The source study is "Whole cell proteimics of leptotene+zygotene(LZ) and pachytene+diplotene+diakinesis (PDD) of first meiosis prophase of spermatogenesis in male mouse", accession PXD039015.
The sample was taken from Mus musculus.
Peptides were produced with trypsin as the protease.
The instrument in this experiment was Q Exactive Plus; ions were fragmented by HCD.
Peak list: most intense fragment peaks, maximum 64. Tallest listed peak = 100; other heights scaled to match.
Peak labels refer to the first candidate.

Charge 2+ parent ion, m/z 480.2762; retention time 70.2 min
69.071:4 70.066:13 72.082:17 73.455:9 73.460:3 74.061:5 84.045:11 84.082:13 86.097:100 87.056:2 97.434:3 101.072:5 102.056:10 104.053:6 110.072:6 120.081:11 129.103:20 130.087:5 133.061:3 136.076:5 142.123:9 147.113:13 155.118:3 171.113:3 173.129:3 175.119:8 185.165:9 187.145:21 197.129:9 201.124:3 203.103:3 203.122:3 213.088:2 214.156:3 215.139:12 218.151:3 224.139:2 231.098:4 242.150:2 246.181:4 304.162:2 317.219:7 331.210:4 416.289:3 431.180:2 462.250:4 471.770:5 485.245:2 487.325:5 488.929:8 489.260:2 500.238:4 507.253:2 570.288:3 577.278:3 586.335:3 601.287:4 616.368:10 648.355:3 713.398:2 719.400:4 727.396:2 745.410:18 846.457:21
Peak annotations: 147.113 -> y1 +K; 246.181 -> y2 +V; 317.219 -> y3 +A; 416.289 -> y4 +V; 487.325 -> y5 +A; 616.368 -> y6 +E; 745.410 -> y7 +E; 846.457 -> y8 +T; 215.139 -> b2 +IT; 129.103 -> y1-H2O; 130.087 -> y1-NH3; 727.396 -> y7-H2O; 197.129 -> b2-H2O; 187.145 -> a2; 171.113 -> internal-AV; 203.103 -> internal-TE-CO; 213.088 -> internal-TE-H2O; 231.098 -> internal-TE; 242.150 -> internal-AVA; 431.180 -> internal-TEEA; 72.082 -> imm. V; 74.061 -> imm. T; 84.045 -> imm. E-H2O; 84.082 -> imm. K-NH3; 86.097 -> imm. L/I; 102.056 -> imm. E
Candidates:
#1 ITEEAVAVK (0.99)
Modified residues: none | Elemental formula: C42H74N10O15 | Explained intensity: 65% | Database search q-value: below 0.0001 | Protein: Serine/threonine-protein kinase Chk1 (Chek1, O35280) | Residues: 30-38 | Taxon: Mus musculus | Neutral mass: 958.538 Da